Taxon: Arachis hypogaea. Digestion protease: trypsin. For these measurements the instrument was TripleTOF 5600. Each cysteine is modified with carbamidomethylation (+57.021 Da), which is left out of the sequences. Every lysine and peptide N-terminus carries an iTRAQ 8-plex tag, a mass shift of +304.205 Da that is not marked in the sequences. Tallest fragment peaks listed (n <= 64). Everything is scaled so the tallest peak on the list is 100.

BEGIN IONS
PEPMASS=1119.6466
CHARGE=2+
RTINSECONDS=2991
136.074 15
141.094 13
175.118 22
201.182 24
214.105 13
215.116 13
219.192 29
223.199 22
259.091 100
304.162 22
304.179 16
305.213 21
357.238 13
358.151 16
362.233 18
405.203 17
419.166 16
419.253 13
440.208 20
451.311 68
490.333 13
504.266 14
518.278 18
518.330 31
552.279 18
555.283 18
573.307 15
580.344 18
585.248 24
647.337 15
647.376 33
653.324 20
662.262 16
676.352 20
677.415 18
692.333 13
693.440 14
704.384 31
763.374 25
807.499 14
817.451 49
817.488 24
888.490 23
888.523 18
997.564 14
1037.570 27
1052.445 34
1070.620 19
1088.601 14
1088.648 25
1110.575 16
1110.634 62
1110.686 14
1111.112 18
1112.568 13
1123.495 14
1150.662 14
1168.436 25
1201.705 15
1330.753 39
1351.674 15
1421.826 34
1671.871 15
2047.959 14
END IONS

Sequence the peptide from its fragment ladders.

The precursor m/z of 1119.6466 at charge 2+ translates to a neutral mass of 2237.279 Da.

The y series is read from the C-terminus and starts from water plus a proton (19.018):
y1 451.311: +432.293 = K(+304.21)
y3 693.440: +242.129 = a gap that could be E + L/I
y4 807.499: +114.059 = N
y6 1037.570: +230.071 = a gap that could be D + D, or E + T
y7 1150.662: +113.092 = L/I
y(n) 1421.826: +271.164 = a gap that this step does not resolve
MH+ - last y ion: 816.46 = a gap that this step does not resolve

Beginning at a proton (1.007), read the b ions from the N-terminus:
b1 362.233: +361.226 = G with the terminal +304.21
b2 419.253: +57.020 = G
b3 518.330: +99.077 = V
b4 647.376: +129.046 = E
b5 704.384: +57.008 = G
b6 817.488: +113.104 = L/I
b7 888.523: +71.035 = A
b(n) 1201.705: +313.182 = a gap that this step does not resolve
b(n) 1330.753: +129.048 = E

From b 888.523, y 1150.662 and the neutral mass: 200.11 = a gap that could be L/I + S, or T + V
From b 1330.753, y 807.499 and the neutral mass: 101.04 = T

Together the steps give GGVEGLA[gap 200.11]LETN[gap 242.129]K, with each open stretch written as its mass. Each L may be isoleucine.

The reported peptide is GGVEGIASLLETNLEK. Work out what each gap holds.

200.11 Da is SL, whose residues add up to 200.116.
242.129 Da is LE, whose residues add up to 242.127.
Its calculated mass is 2237.273 Da, and the precursor gives 2237.279.

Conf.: high, 99%
Peak identities: 305.21 intact tag, 362.23 b1, 419.25 b2, 451.31 y1, 490.33 a3, 518.33 b3, 647.38 b4, 693.44 y3, 704.38 b5, 807.50 y4, 817.49 b6, 888.52 b7, 1037.57 y6, 1070.62 b9-H2O, 1110.63 precursor-H2O++, 1111.11 precursor-NH3++, 1150.66 y7, 1201.71 b10, 1330.75 b11, 1421.83 y10